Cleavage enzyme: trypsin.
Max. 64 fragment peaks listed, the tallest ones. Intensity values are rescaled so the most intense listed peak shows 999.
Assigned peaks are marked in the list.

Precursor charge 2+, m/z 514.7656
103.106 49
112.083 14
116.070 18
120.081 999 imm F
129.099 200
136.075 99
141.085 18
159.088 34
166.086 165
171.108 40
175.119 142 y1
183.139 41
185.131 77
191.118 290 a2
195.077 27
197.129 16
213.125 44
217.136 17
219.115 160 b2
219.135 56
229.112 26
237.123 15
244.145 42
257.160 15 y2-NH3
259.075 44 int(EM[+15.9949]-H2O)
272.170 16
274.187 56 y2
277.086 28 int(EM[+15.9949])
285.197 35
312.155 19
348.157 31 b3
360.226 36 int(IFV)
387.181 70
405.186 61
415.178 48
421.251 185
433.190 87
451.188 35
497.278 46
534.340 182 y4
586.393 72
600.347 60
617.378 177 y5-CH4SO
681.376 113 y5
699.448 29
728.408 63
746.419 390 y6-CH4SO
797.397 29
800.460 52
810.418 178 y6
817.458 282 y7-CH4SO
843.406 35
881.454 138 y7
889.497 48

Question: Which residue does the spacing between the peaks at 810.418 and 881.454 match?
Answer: Gap of 71.036 observed, consistent with residue mass 71.037 for alanine (A).

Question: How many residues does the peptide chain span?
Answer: It contains 8 residues.

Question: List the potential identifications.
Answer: FAEM[+15.9949]IFVR, 0.99